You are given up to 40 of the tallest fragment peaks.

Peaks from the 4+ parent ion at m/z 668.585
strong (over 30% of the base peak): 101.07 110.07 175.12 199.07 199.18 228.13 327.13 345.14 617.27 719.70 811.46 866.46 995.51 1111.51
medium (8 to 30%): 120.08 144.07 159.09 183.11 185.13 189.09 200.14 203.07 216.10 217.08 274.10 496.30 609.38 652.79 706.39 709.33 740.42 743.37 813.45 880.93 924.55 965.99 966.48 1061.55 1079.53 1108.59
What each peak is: 175.12 y1+ +R, 496.30 y4+ +AIH, 609.38 y5+ +I, 740.42 y6+ +M, 811.46 y7+ +A, 924.55 y8+ +I, 880.93 y15++, 965.99 y17++ +GI, 719.70 y19+++ +PE, 743.37 y20+++ +A, 217.08 b2+ +DT, 345.14 b3+ +Q, 199.07 b2-H2O+, 327.13 b3-H2O+, 189.09 a2+, 185.13 IA internal, 200.14 QV-CO internal, 228.13 QV internal, 101.07 Imm-Q, 110.07 Imm-H, 120.08 Imm-F
Call: DTQVAPEGIHQDGFDHIAMIAIHR
Match confidence: 99%
Other contenders: nothing close
PTMs: none; Formula: C116H179N35O36S; Calculated monoisotopic mass: 2670.2973 Da; Share of listed intensity explained: 62%; Bond coverage: 12 of 23; Order not shown by the fragments: D1-T2, P6-E7, G8-I9, H10-H16, A21-H23

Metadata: The proteins were cleaved with trypsin. Mass spectrometer: Q Exactive.